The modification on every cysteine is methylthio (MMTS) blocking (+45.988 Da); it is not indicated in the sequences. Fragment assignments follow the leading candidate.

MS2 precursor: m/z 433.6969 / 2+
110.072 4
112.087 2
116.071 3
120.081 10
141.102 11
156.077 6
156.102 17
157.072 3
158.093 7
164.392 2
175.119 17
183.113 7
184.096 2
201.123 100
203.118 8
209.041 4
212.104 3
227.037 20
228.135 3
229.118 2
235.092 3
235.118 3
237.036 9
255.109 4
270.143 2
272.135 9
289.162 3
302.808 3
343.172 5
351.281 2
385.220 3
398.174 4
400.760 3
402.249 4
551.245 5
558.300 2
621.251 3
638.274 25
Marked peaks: [(175.119, "y1"), (289.162, "y2"), (402.249, "y3"), (551.245, "y4"), (638.274, "y5"), (229.118, "b2"), (158.093, "y1-NH3"), (272.135, "y2-NH3"), (385.220, "y3-NH3"), (621.251, "y5-NH3"), (201.123, "a2"), (209.041, "internal-SC-CO"), (228.135, "internal-LN"), (237.036, "internal-SC"), (112.087, "R-NH3 immonium")]
Proposed peptide: DISCLNR, probability 0.99
PTMs: only the fixed ones
Precursor mass error: +0.7 ppm
Explained intensity: 61%
Cleavages seen: 5 of 6
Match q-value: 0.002
Protein: Mitochondrial import inner membrane translocase subunit TIM50 (TIMM50, Q3ZCQ8)
Residues: 233-239
Organism: Homo sapiens
Observed mass: 865.379 Da

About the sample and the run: The sample is from Homo sapiens. The protease here was trypsin. Measured on Q Exactive HF-X.